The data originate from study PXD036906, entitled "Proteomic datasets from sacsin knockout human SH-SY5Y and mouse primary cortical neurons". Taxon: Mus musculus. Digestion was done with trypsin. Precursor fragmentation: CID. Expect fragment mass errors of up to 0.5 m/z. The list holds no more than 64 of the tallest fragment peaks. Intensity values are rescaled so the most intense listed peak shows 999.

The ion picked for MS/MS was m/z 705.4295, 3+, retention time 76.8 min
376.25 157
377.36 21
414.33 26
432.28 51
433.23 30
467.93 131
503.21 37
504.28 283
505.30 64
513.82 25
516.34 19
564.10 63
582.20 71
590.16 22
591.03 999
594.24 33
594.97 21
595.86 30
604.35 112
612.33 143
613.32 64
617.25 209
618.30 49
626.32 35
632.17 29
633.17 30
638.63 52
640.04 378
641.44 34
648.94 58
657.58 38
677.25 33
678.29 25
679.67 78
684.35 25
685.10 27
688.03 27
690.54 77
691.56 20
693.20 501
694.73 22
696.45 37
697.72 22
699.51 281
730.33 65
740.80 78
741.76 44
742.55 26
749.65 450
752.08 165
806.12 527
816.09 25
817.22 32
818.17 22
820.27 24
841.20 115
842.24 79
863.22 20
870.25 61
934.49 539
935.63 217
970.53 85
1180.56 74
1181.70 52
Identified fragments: 591.03 = y9(2+) | 934.49 = b8 | 806.12 = b15(2+) | 693.20 = b13(2+) | 749.65 = b14(2+) | 504.28 = y2 | 699.51 = precursor-H2O(3+) | 935.63 = b8 iso1 | 617.25 = y3 | 752.08 = y13(2+) | 376.25 = y1 | 612.33 = b4 | 467.93 = b8(2+) | 1180.56 = y9 | 730.33 = y4 | 505.30 = y2 iso1 | 613.32 = b4 iso1 | 1181.70 = y9 iso1 | 618.30 = y3 iso1 | 626.32 = y10(2+) | 594.24 = b4-H2O | 414.33 = b2 | 377.36 = y1 iso1 | 863.22 = b7
Proposed peptides:
1) (tmt)-ALPTPPGAPGPQAILQK(tmt): high, 99%
Molecular formula: C92[13C]8H166N22[15N]2O25
Calculated mass: 2113.2665 Da
Share of listed intensity explained: 71%
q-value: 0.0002
Protein match: WAS/WASL-interacting protein family member 3 (Wipf3, P0C7L0)
Protein's organism: Mus musculus
Order not fixed by the main ion series: A1-L2, P3-T4, P5-G7, P9-A13